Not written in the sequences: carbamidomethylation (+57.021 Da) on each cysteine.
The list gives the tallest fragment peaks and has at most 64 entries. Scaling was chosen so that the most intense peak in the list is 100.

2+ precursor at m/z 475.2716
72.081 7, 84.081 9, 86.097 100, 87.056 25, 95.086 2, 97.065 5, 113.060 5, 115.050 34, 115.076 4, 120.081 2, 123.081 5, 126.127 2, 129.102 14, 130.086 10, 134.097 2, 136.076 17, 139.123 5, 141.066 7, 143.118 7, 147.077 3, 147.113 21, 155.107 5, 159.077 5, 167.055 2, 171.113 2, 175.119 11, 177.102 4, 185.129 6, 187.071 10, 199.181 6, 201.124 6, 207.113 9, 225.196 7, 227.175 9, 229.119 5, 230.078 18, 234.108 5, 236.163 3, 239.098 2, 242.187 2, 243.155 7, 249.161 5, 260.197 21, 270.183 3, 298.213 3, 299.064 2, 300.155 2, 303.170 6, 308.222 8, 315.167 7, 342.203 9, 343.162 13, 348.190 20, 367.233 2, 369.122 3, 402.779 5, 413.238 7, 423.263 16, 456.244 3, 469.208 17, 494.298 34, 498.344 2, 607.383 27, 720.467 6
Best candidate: (+43.01)-ADLIAYLK
Posterior probability: 0.90
Not ruled out: none found
PTMs: carbamylation on the N-terminus
Chemical formula: C44H72N10O13
Calculated monoisotopic mass: 948.5280 Da
Cleavages seen: 7 of 7
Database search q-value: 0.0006
Protein: Cytochrome c, somatic (Cycs, P62897)
Organism: Mus musculus
Observed mass: 948.529 Da
Assignments: 147.113 = y1, 260.197 = y2, 423.263 = y3, 494.298 = y4, 607.383 = y5, 720.467 = y6, 115.050 = b1, 230.078 = b2, 343.162 = b3, 456.244 = b4, 129.102 = y1-H2O, 130.086 = y1-NH3, 242.187 = y2-H2O, 87.056 = a1, 315.167 = a3, 185.129 = IA internal, 199.181 = LI-CO internal, 201.124 = DL-CO internal, 227.175 = LI internal, 229.119 = DL internal, 298.213 = LIA internal, 342.203 = DLI internal, 348.190 = IAY internal, 413.238 = DLIA internal, 84.081 = K-NH3 immonium, 86.097 = L/I immonium, 136.076 = Y immonium

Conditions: This sample is of Mus musculus origin. The study asks whether intra-articular senolytic treatment (UBX0101, a p53/MDM2 interaction inhibitor) changes oxidative post-translational modifications (advanced glycation and lipoxidation end products) and protein abundance in knee joint cartilage of young and aged mice with surgically induced osteoarthritis. Young (10 week) and aged (19 month) male mice received anterior cruciate ligament transection and then vehicle or UBX0101 injections, and cartilage proteins were analysed by label-free proteomics. Recorded for this sample: strain: C57BL/6; material: knee joint cartilage; health: osteoarthritis (anterior cruciate ligament transection). Proteolysis was carried out with trypsin. The peptides were measured on Q Exactive HF.